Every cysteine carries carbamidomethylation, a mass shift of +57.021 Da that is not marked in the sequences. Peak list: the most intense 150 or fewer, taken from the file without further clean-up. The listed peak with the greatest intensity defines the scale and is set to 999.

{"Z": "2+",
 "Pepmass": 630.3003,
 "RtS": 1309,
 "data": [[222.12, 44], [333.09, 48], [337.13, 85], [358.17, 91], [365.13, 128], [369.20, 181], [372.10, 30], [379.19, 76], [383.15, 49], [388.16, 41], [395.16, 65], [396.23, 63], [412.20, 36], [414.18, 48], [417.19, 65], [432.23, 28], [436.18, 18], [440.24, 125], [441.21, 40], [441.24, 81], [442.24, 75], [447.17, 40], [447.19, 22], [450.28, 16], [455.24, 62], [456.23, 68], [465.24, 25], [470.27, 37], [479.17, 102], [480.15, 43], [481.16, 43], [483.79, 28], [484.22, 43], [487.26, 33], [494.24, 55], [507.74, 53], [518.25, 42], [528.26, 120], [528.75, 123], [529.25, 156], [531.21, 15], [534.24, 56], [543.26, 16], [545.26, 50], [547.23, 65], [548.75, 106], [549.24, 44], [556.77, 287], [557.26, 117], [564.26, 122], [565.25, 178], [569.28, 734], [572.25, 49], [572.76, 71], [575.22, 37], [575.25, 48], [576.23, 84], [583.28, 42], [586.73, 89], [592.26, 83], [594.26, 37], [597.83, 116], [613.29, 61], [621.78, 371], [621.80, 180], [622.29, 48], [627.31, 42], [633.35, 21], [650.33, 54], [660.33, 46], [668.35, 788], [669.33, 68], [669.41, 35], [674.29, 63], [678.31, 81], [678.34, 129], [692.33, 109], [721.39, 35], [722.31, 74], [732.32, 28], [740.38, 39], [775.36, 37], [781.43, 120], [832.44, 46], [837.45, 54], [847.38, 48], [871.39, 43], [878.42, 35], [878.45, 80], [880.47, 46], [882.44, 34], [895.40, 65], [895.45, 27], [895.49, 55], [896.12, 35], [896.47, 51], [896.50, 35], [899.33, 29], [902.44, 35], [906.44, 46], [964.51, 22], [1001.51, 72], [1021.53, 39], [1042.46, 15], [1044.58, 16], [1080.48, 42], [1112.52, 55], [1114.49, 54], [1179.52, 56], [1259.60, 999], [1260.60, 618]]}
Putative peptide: FGCNLVEAGHR (secure, 99%)
Modifications: only the fixed ones
Theoretical neutral mass: 1258.5877 Da
Precursor mass error: -1.3 ppm
Explained intensity: 55%
Bond coverage: 8 of 10
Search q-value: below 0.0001
From protein: Putative GTPase CC_2483 (CC_2483, P37895)
Organism: Caulobacter vibrioides
Precursor neutral mass: 1258.586 Da
Stretches of unproven order: G9-R11
Peak labels: p = 1259.60; y6 = 668.35; y5 = 569.28; p iso1 = 1260.60; p-NH3²⁺ = 621.78; y10²⁺ = 556.77; y3 = 369.20; b3 = 365.13; y4 = 440.24; y9²⁺ iso1 = 528.75; a5 = 564.26; y9²⁺ = 528.26; y7 = 781.43; y10²⁺ iso1 = 557.26; b4 = 479.17; a3 = 337.13; b5 = 592.26; y8-NH3 = 878.45; b6-NH3 = 674.29; b10-H2O²⁺ = 534.24; y8 = 895.49; y10 = 1112.52; y6-H2O = 650.33; p-NH3²⁺ iso1 = 622.29; int. CNL = 388.16; b5-NH3 = 575.22

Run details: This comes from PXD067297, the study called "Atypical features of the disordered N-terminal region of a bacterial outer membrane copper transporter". Source species: Caulobacter vibrioides NA1000. Sample details: strain: NA1000; medium: PYE. Digest: trypsin. The mass spectrometer used for acquisition was timsTOF Pro.